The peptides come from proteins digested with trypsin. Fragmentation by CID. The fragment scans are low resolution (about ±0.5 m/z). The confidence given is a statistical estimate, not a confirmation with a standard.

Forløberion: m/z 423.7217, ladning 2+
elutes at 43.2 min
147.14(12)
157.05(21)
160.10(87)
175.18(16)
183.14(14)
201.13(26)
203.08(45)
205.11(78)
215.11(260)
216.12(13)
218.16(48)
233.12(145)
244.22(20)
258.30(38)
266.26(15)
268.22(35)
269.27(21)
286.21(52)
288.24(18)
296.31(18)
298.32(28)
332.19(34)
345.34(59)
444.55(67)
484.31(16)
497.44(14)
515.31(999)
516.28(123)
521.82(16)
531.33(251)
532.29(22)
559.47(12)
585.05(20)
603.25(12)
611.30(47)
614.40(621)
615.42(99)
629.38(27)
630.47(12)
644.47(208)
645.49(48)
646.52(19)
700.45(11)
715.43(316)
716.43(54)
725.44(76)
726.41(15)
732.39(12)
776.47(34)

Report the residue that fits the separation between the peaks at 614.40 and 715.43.
The spacing of 101.03 matches threonine (T), whose residue mass is 101.05.

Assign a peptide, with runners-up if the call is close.
#1 MTVPAEAK, high

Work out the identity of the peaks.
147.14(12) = y1
157.05(21) = ?
160.10(87) = ?
175.18(16) = ?
183.14(14) = ?
201.13(26) = y2-17
203.08(45) = ?
205.11(78) = a2
215.11(260) = b2-18
216.12(13) = ?
218.16(48) = y2
233.12(145) = b2
244.22(20) = ?
258.30(38) = y5^2
266.26(15) = ?
268.22(35) = ?
269.27(21) = ?
286.21(52) = ?
288.24(18) = ?
296.31(18) = ?
298.32(28) = ?
332.19(34) = b3
345.34(59) = ?
444.55(67) = ?
484.31(16) = ?
497.44(14) = ?
515.31(999) = y5
516.28(123) = y5 iso1
521.82(16) = ?
531.33(251) = ?
532.29(22) = ?
559.47(12) = ?
585.05(20) = ?
603.25(12) = ?
611.30(47) = b6-18
614.40(621) = y6
615.42(99) = y6 iso1
629.38(27) = b6
630.47(12) = b6 iso1
644.47(208) = ?
645.49(48) = ?
646.52(19) = ?
700.45(11) = ?
715.43(316) = y7
716.43(54) = y7 iso1
725.44(76) = ?
726.41(15) = ?
732.39(12) = ?
776.47(34) = ?

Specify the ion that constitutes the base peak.
The signal at m/z 515.31 corresponds to y5, namely the last 5 residues (PAEAK), charge 1+.

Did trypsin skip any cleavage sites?
No missed cleavages.